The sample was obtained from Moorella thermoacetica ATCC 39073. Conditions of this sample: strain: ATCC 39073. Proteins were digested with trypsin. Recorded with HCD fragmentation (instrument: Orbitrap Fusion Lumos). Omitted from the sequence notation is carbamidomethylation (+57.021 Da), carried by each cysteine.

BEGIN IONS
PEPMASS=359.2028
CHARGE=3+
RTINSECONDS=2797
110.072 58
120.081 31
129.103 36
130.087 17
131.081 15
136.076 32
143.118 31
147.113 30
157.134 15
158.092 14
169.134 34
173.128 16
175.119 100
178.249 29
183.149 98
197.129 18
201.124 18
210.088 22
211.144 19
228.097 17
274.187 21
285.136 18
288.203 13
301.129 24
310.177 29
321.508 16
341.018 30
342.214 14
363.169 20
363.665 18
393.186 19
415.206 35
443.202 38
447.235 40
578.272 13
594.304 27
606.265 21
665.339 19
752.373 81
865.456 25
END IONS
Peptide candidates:
  LPLSAFHYK (99%)
PTMs: none | Molecular formula: C53H78N12O12 | Calculated mass: 1074.5862 Da | Precursor error: +0.3 ppm | Explained intensity: 58% | Cleavages seen: 8 of 8 | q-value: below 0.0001 | Observed mass: 1074.587 Da
Ion assignments: y1 147.113, y2 310.177, y3 447.235, y4 594.304, y5 665.339, y6 752.373, y7 865.456, y8^3 321.508, b2 211.144, y1-H2O 129.103, y1-NH3 130.087, a2 183.149, int LS-CO 173.128, int LS 201.124, int FH 285.136, int HY 301.129, int SAFH 443.202, imm H 110.072, imm F 120.081, imm Y 136.076